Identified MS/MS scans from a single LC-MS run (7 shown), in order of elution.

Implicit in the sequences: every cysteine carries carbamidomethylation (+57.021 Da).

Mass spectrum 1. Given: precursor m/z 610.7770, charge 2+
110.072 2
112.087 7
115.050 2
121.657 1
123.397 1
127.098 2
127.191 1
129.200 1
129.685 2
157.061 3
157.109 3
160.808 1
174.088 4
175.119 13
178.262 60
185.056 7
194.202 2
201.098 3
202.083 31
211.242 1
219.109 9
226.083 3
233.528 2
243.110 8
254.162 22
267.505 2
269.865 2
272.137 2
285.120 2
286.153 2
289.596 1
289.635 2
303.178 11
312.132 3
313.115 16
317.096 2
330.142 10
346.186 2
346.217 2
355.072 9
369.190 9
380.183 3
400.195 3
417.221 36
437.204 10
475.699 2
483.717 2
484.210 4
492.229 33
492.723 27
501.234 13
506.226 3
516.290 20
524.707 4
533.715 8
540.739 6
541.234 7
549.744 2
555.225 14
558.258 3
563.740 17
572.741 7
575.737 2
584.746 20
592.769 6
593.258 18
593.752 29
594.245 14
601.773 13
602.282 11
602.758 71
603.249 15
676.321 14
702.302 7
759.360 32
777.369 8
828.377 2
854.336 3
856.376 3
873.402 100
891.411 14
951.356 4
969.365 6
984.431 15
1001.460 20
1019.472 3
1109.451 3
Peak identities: y1 +R = 175.119 | y2 +Q = 303.178 | y3 +N = 417.221 | y4 +V = 516.290 | y5 +C = 676.321 | y6 +T = 777.369 | y7 +N = 891.411 | y8 +Q = 1019.472 | b2 +SN = 202.083 | b3 +Q = 330.142 | y1-H2O = 157.109 | y2-NH3 = 286.153 | y3-NH3 = 400.195 | y6-H2O = 759.360 | y6-H2O(2+) = 380.183 | y7-H2O = 873.402 | y7-H2O(2+) = 437.204 | y8-H2O = 1001.460 | y8-H2O(2+) = 501.234 | y9-H2O(2+) = 558.258 | b2-NH3 = 185.056 | b3-H2O = 312.132 | b3-NH3 = 313.115 | a2 = 174.088 | parent-H2O(2+) = 601.773 | internal-NQ = 243.110 | imm(R-NH3) = 112.087
Hits:
1) SNQNTCVNQR (almost certain, 99%)
Molecular formula: C45H77N19O19S; Calculated mass: 1219.5364 Da; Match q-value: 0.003

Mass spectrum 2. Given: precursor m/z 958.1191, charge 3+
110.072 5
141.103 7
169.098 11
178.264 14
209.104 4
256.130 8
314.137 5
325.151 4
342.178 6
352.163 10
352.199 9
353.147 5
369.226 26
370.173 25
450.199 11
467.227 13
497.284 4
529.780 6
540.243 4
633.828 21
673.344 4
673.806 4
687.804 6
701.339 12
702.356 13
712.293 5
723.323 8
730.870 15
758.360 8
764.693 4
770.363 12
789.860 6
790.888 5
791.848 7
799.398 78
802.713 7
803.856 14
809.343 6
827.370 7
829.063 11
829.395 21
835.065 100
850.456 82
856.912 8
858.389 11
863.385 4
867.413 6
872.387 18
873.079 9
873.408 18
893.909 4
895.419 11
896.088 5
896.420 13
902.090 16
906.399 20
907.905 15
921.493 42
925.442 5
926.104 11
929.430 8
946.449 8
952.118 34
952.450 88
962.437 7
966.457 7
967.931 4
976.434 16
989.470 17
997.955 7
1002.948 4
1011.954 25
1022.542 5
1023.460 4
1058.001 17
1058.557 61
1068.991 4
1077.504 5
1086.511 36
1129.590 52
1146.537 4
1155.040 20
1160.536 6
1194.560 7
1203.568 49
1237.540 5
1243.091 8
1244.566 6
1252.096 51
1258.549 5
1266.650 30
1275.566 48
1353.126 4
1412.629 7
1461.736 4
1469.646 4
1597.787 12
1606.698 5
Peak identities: y3 +PPR = 369.226 | y4 +Q = 497.284 | y7 +PQQ = 850.456 | y8 +A = 921.493 | y9 +H = 1058.557 | y9(2+) = 529.780 | y10 +A = 1129.590 | y11 +H = 1266.650 | y11(2+) = 633.828 | y12(2+) +H = 702.356 | y13(2+) +G = 730.870 | y14 +H = 1597.787 | y14(2+) = 799.398 | y15(2+) +D = 856.912 | y16(2+) +H = 925.442 | y18(2+) +AG = 989.470 | y19(2+) +H = 1058.001 | y20(2+) +G = 1086.511 | y21(2+) +H = 1155.040 | y22(2+) +P = 1203.568 | y23(2+) +P = 1252.096 | y24(3+) +N = 873.079 | y25(3+) +S = 902.090 | b2 +PA = 169.098 | b3 +S = 256.130 | b4 +N = 370.173 | b5 +P = 467.227 | b7 +PH = 701.339 | b8 +G = 758.360 | b9 +H = 895.419 | b10 +A = 966.457 | b12 +GH = 1160.536 | b13 +D = 1275.566 | b14 +H = 1412.629 | b15 +G = 1469.646 | b16 +H = 1606.698 | b16(2+) = 803.856 | b17(2+) +H = 872.387 | b18(2+) +A = 907.905 | b19(2+) +H = 976.434 | b20(2+) +A = 1011.954 | y3-NH3 = 352.199 | y14-NH3(2+) = 790.888 | y20-H2O(2+) = 1077.504 | y21-NH3(2+) = 1146.537 | y22-H2O(2+) = 1194.560 | y23-H2O(2+) = 1243.091 | b4-H2O = 352.163 | b4-NH3 = 353.147 | b5-NH3 = 450.199 | b13-NH3 = 1258.549 | b17-H2O(2+) = 863.385 | b20-H2O(2+) = 1002.948 | a2 = 141.103 | a4 = 342.178 | a7 = 673.344 | parent-H2O(3+) = 952.118 | parent-NH3(3+) = 952.450 | internal-HA = 209.104 | imm(H) = 110.072 | y24(3+) 13C = 873.408
Hits:
1) PASNPPHGHAGHDHGHHAHAPQQQPPR (almost certain, 99%)
Molecular formula: C122H174N48O35; Calculated mass: 2871.3311 Da; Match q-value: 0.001

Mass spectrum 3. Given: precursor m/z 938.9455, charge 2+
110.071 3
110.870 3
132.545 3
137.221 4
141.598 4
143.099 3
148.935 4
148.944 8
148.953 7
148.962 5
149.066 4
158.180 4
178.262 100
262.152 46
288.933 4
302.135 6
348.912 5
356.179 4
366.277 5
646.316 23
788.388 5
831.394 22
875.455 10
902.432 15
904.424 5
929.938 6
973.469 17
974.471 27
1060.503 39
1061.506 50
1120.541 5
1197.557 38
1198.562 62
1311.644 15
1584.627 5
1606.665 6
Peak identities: y2 +SR = 262.152 | y6 = 646.316 | y8 +GQ = 831.394 | y9 +A = 902.432 | y10 +A = 973.469 | y11 +S = 1060.503 | y12 +H = 1197.557 | b3 +TAE = 302.135 | parent-NH3(2+) = 929.938 | imm(H) = 110.071 | y10 13C = 974.471 | y11 13C = 1061.506 | y12 13C = 1198.562
Hits:
1) TAETYLHSAAGQPTADSR isolated at M+1 (highly likely, 90%)
Molecular formula: C78H122N24O30; Calculated mass: 1874.8759 Da; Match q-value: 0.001

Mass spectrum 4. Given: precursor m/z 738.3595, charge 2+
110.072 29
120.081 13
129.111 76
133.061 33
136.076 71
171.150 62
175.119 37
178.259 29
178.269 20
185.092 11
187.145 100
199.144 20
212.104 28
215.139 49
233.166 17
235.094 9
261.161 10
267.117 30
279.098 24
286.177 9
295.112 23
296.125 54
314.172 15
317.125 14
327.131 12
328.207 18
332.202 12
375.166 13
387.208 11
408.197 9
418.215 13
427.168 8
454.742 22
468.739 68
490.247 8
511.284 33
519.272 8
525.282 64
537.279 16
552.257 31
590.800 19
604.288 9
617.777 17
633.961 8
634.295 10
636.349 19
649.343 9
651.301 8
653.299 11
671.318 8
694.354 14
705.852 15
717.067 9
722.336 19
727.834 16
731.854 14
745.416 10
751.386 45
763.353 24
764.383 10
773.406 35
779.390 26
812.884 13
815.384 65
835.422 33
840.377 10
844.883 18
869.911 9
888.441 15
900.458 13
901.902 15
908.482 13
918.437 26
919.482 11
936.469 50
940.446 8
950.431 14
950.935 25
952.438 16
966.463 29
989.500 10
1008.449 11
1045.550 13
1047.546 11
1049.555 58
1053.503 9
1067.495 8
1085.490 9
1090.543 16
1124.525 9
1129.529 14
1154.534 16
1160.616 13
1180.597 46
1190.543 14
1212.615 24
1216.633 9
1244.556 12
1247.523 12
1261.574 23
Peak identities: y1 +N = 133.061 | y2 +Y = 296.125 | y3 +M = 427.168 | y6 +HYL = 840.377 | y10 = 1190.543 | y11 +A = 1261.574 | b2 +TL = 215.139 | b3 +A = 286.177 | b6 +GGH = 537.279 | b7 +V = 636.349 | b8 +H = 773.406 | b8(2+) = 387.208 | b9 +Y = 936.469 | b9(2+) = 468.739 | b10 +L = 1049.555 | b10(2+) = 525.282 | b11 +M = 1180.597 | b11(2+) = 590.800 | y2-NH3 = 279.098 | y11-NH3 = 1244.556 | b6-H2O = 519.272 | a2 = 187.145 | a8 = 745.416 | a9 = 908.482 | internal-YLM = 408.197 | imm(H) = 110.072 | imm(Y) = 136.076
Hits:
1) TLAGGHVHYLMYN (almost certain, 99%)
Molecular formula: C67H98N18O18S; Calculated mass: 1474.7027 Da; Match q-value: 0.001

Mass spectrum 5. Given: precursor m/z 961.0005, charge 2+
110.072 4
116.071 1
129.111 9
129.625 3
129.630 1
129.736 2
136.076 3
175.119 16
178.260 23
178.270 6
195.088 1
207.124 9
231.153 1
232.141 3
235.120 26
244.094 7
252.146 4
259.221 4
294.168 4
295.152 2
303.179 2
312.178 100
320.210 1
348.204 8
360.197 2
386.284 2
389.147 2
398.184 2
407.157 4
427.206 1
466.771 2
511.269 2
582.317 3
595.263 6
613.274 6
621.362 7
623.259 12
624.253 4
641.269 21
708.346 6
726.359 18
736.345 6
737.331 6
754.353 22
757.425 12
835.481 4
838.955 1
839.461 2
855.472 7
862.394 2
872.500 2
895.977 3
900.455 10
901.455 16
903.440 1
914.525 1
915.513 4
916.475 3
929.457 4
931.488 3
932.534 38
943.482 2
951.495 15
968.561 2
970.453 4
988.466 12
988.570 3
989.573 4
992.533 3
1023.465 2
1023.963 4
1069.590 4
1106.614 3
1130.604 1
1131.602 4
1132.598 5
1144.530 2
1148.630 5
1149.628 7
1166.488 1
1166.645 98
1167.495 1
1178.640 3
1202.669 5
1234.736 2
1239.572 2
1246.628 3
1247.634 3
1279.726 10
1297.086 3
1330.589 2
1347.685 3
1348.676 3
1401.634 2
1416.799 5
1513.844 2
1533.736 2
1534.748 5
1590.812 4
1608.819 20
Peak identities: y1 +R = 175.119 | y2 +H = 312.178 | y3 +D = 427.206 | y7 = 835.481 | y8 +P = 932.534 | y8(2+) = 466.771 | y9 +H = 1069.590 | y10 +P = 1166.645 | y11 +L = 1279.726 | y12 +H = 1416.799 | y13 +P = 1513.844 | y13(2+) = 757.425 | y14(2+) +Y = 838.955 | y15(2+) +N = 895.977 | b2 +EN = 244.094 | b3 +Y = 407.157 | b5 +PH = 641.269 | b6 +L = 754.353 | b8 +PH = 988.466 | b14 = 1608.819 | y2-H2O = 294.168 | y2-NH3 = 295.152 | y8-H2O = 914.525 | y8-NH3 = 915.513 | y10-H2O = 1148.630 | y10-NH3 = 1149.628 | b3-H2O = 389.147 | b5-H2O = 623.259 | b6-H2O = 736.345 | b6-NH3 = 737.331 | b8-H2O = 970.453 | b14-H2O = 1590.812 | a5 = 613.274 | a6 = 726.359 | parent-H2O(2+) = 951.495 | internal-PH-CO = 207.124 | internal-PH = 235.120 | internal-PHL = 348.204 | internal-YPH = 398.184 | internal-YPHL = 511.269 | internal-PHLPH = 582.317 | internal-PPVVLD = 621.362 | imm(H) = 110.072 | imm(Y) = 136.076 | y14(2+) 13C = 839.461
Hits:
1) ENYPHLPHPPVVLDHR isolated at M+1 (almost certain, 99%)
Molecular formula: C88H130N26O23; Calculated mass: 1918.9802 Da; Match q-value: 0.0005

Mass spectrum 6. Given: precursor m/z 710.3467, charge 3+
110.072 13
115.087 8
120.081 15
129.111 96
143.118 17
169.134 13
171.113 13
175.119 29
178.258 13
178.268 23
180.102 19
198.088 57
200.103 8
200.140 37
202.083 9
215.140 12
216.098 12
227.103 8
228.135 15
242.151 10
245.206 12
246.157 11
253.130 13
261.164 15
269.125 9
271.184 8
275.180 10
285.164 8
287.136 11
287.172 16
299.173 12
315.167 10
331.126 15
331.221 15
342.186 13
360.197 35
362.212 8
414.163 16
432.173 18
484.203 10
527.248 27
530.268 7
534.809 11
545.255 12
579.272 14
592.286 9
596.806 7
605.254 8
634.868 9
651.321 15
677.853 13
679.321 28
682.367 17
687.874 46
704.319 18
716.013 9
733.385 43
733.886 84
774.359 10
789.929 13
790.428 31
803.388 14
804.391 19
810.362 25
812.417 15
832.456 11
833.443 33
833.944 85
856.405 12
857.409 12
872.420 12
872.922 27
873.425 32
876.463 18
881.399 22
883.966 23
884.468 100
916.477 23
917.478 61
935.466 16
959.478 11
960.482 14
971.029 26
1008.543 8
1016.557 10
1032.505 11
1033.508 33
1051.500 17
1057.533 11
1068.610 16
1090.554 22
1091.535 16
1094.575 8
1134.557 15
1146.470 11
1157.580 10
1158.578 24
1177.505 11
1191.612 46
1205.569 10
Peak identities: y1 +R = 175.119 | y4(2+) +GCI = 253.130 | y5 +S = 592.286 | y6 +S = 679.321 | y7 +M = 810.362 | y8 +A = 881.399 | y10 +GL = 1051.500 | y15(2+) = 803.388 | b6 = 651.321 | b11 = 1134.557 | b10-H2O(2+) = 530.268 | imm(H) = 110.072
Hits:
1) IHGTNQPESIGLAMSSGCIR isolated at M+1 (highly likely, 90%)
Molecular formula: C87H146N28O30S2; Calculated mass: 2127.0201 Da; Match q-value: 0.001

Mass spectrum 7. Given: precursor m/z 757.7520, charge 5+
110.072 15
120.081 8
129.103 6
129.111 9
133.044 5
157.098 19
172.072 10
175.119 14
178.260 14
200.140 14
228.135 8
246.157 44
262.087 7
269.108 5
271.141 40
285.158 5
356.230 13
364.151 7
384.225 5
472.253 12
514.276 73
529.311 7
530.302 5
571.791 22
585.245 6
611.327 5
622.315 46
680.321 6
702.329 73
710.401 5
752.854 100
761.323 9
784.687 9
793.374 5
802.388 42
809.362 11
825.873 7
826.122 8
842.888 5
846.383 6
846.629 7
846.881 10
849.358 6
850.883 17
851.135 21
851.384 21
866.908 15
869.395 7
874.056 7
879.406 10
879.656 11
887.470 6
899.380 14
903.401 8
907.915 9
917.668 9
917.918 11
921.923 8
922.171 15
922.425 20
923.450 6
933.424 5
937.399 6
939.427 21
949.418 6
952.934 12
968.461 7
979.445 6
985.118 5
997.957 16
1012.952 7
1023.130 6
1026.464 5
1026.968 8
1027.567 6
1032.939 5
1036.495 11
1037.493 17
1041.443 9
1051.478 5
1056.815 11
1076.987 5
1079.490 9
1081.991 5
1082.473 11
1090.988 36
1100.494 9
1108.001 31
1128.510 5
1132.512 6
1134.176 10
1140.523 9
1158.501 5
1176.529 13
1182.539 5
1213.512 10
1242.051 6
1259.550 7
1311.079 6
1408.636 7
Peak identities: y1 +R = 175.119 | y2 +A = 246.157 | y4 +PE = 472.253 | y9(2+) = 514.276 | y10(2+) +D = 571.791 | y11(2+) +T = 622.315 | y12(2+) +C = 702.329 | y13(2+) +T = 752.854 | y14(2+) +V = 802.388 | y15(2+) +E = 866.908 | y17(2+) +DF = 997.957 | y18(2+) +Y = 1079.490 | y19(2+) +G = 1108.001 | y20(2+) +H = 1176.529 | y20(3+) = 784.687 | y21(2+) +M = 1242.051 | y22(3+) +H = 874.056 | y24(2+) +PV = 1408.636 | y24(3+) = 939.427 | y25(3+) +H = 985.118 | y26(3+) +N = 1023.130 | y27(3+) +T = 1056.815 | y28(3+) +M = 1100.494 | y29(3+) +T = 1134.176 | b2 +VG = 157.098 | b3 +N = 271.141 | b4 +L = 384.225 | b9 = 968.461 | b17(2+) = 952.934 | b18(2+) +F = 1026.464 | b19(2+) +E = 1090.988 | b20(2+) +V = 1140.523 | y5-NH3 = 611.327 | y6-NH3 = 710.401 | b19-H2O(2+) = 1081.991 | b19-NH3(2+) = 1082.473 | b21-NH3(2+) = 1182.539 | a2 = 129.103 | a4 = 356.230 | internal-GN = 172.072 | internal-NL-CO = 200.140 | internal-NL = 228.135 | internal-TC = 262.087 | internal-HM = 269.108 | internal-GNL = 285.158 | imm(H) = 110.072 | imm(F) = 120.081 | imm(C(cam)) = 133.044 | b18(2+) 13C = 1026.968
Hits:
1) VGNLTMTNHPVHMHGYDFEVTCTDGGWVRPEAR isolated at M+1 (almost certain, 99%)
Molecular formula: C163H243N49O50S3; Calculated mass: 3782.7141 Da; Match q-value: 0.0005

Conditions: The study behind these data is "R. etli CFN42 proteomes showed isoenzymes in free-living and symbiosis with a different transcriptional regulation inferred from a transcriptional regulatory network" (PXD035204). The sample was obtained from Rhizobium etli CFN 42. Conditions of this sample: strain: CFN42; material: free-living cells; setting: free-living culture; time: 6 h growth; medium: minimal medium with ammonium chloride and succinate. The sample was digested using trypsin. Note that the data were acquired on LTQ with HCD fragmentation.